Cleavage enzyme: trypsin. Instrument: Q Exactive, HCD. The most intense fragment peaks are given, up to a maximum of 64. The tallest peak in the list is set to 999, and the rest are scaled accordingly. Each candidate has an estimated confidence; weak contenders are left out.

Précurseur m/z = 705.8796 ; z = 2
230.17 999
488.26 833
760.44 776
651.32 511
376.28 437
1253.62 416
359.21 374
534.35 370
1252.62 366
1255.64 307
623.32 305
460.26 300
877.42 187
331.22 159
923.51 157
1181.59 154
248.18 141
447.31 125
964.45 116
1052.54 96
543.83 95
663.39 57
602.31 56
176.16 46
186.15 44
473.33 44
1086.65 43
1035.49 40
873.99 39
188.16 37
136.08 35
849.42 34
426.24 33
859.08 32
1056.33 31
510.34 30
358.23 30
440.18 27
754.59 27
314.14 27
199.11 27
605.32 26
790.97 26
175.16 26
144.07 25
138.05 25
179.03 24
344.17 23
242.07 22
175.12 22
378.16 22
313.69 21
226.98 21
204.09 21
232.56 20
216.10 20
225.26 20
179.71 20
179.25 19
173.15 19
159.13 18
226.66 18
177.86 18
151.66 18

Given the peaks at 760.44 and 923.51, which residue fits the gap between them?
The step is 163.07; tyrosine (Y) has residue mass 163.06 and matches it.

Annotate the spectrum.
m/z 136.08: imm. Y
m/z 230.17: intact tag
m/z 314.14: int(PES)
m/z 331.22: a1
m/z 359.21: b1
m/z 376.28: y1
m/z 447.31: y2
m/z 460.26: a2
m/z 488.26: b2
m/z 534.35: y3
m/z 623.32: a3
m/z 651.32: b3
m/z 663.39: y4
m/z 760.44: y5
m/z 849.42: a5
m/z 877.42: b5
m/z 923.51: y6
m/z 964.45: b6
m/z 1035.49: b7
m/z 1052.54: y7

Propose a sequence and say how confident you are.
1. [TMT6plex]-EEYPESAK[TMT6plex] (high)

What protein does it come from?
N(G),N(G)-dimethylarginine dimethylaminohydrolase 1 (DDAH1, O94760), residues 240 to 247.

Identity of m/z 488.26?
At m/z 488.26: b2, corresponding to the first 2 residues (EE), charge 1+.

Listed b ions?
b1, b2, b3, b5, b6 and b7.

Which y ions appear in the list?
y1, y2, y3, y4, y5, y6 and y7.